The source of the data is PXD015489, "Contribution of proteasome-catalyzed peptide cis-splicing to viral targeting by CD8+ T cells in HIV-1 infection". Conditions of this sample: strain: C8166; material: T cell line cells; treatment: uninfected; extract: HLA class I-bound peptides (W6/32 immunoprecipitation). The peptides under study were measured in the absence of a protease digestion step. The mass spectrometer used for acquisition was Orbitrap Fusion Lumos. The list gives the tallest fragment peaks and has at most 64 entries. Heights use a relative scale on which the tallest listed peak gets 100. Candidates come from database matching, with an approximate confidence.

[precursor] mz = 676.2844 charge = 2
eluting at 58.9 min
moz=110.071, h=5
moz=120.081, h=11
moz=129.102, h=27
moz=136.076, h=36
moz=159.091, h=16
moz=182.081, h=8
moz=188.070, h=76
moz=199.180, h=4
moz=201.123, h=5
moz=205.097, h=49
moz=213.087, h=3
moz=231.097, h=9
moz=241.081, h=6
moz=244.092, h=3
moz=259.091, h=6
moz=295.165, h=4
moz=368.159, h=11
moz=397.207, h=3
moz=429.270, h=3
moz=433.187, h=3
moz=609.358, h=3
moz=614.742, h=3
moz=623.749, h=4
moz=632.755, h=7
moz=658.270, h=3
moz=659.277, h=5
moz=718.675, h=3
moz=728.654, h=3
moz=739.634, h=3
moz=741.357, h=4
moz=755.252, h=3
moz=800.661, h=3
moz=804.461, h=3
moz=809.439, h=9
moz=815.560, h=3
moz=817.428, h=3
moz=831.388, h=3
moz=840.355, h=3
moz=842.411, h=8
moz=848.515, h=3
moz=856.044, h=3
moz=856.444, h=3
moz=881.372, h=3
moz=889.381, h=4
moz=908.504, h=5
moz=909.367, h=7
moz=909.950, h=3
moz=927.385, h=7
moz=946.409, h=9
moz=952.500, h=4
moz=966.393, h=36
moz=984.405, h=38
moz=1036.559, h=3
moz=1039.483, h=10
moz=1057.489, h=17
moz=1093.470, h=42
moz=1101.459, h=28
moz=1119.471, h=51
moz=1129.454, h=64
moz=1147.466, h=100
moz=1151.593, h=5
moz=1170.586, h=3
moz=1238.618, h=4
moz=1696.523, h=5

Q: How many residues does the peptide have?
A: Its length is 10 residues.

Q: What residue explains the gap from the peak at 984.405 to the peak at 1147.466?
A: The residue mass of tyrosine (Y) is 163.063, which matches the gap of 163.061.

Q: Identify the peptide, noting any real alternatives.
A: EEFDRYSGYW, 99%

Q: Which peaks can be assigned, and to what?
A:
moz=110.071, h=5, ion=?
moz=120.081, h=11, ion=Imm-F
moz=129.102, h=27, ion=?
moz=136.076, h=36, ion=Imm-Y
moz=159.091, h=16, ion=Imm-W
moz=182.081, h=8, ion=?
moz=188.070, h=76, ion=?
moz=199.180, h=4, ion=?
moz=201.123, h=5, ion=?
moz=205.097, h=49, ion=y1
moz=213.087, h=3, ion=?
moz=231.097, h=9, ion=a2
moz=241.081, h=6, ion=b2-H2O
moz=244.092, h=3, ion=?
moz=259.091, h=6, ion=b2
moz=295.165, h=4, ion=?
moz=368.159, h=11, ion=y2
moz=397.207, h=3, ion=?
moz=429.270, h=3, ion=?
moz=433.187, h=3, ion=?
moz=609.358, h=3, ion=?
moz=614.742, h=3, ion=?
moz=623.749, h=4, ion=?
moz=632.755, h=7, ion=?
moz=658.270, h=3, ion=?
moz=659.277, h=5, ion=b5-H2O
moz=718.675, h=3, ion=?
moz=728.654, h=3, ion=?
moz=739.634, h=3, ion=?
moz=741.357, h=4, ion=?
moz=755.252, h=3, ion=?
moz=800.661, h=3, ion=?
moz=804.461, h=3, ion=?
moz=809.439, h=9, ion=?
moz=815.560, h=3, ion=?
moz=817.428, h=3, ion=?
moz=831.388, h=3, ion=y6
moz=840.355, h=3, ion=b6
moz=842.411, h=8, ion=?
moz=848.515, h=3, ion=?
moz=856.044, h=3, ion=?
moz=856.444, h=3, ion=?
moz=881.372, h=3, ion=?
moz=889.381, h=4, ion=?
moz=908.504, h=5, ion=?
moz=909.367, h=7, ion=b7-H2O
moz=909.950, h=3, ion=?
moz=927.385, h=7, ion=b7
moz=946.409, h=9, ion=y7
moz=952.500, h=4, ion=?
moz=966.393, h=36, ion=b8-H2O
moz=984.405, h=38, ion=b8
moz=1036.559, h=3, ion=?
moz=1039.483, h=10, ion=?
moz=1057.489, h=17, ion=?
moz=1093.470, h=42, ion=y8
moz=1101.459, h=28, ion=?
moz=1119.471, h=51, ion=a9
moz=1129.454, h=64, ion=b9-H2O
moz=1147.466, h=100, ion=b9
moz=1151.593, h=5, ion=?
moz=1170.586, h=3, ion=?
moz=1238.618, h=4, ion=?
moz=1696.523, h=5, ion=?